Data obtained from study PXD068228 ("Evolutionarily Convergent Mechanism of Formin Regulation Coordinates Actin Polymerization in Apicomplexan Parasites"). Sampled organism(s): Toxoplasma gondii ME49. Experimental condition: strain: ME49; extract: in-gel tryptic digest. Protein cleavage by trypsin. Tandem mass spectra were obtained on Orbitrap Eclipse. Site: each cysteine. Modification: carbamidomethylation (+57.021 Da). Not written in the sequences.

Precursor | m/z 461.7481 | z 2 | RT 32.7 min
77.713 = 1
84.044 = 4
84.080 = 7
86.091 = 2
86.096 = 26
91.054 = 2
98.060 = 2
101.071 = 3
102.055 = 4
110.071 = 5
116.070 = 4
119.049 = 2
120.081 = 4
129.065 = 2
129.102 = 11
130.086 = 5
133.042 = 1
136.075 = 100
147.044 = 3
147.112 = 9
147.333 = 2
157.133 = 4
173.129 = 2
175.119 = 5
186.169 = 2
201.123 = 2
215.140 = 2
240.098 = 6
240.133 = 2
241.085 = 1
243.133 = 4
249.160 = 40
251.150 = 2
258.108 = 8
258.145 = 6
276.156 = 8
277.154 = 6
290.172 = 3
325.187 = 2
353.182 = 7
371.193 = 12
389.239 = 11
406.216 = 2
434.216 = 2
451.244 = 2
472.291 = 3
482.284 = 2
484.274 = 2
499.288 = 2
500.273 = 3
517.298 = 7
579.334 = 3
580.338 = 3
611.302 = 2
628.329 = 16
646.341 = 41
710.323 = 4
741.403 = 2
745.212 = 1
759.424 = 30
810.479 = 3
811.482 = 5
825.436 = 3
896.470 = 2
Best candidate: YLEQLEK (99%)
Modifications: none
Theoretical neutral mass: 921.4807 Da
Bond coverage: 6 of 6
From protein: Eukaryotic initiation factor-3 subunit 10, putative (TGME49_201680, S8GP08)
Residues: 861-867
Taxon: Toxoplasma gondii
Order not shown by the fragments: none
Peak annotations:
- Imm-E-H2O, 84.04
- Imm-K-NH3, 84.08
- Imm-L/I, 86.10
- Imm-Q, 101.07
- Imm-E, 102.06
- y1-H2O, 129.10
- y1-NH3, 130.09
- Imm-Y, 136.08
- y1, 147.11
- internal-LE-CO, 215.14
- internal-EQ-H2O, 240.10
- internal-LE, 243.13
- a2, 249.16
- internal-EQ, 258.11
- y2-H2O, 258.15
- y2, 276.16
- b2, 277.15
- internal-LEQ-H2O, 353.18
- internal-LEQ, 371.19
- y3, 389.24
- internal-LEQL, 484.27
- y4-H2O, 499.29
- y4-NH3, 500.27
- y4, 517.30
- y5-H2O, 628.33
- y5, 646.34
- y6, 759.42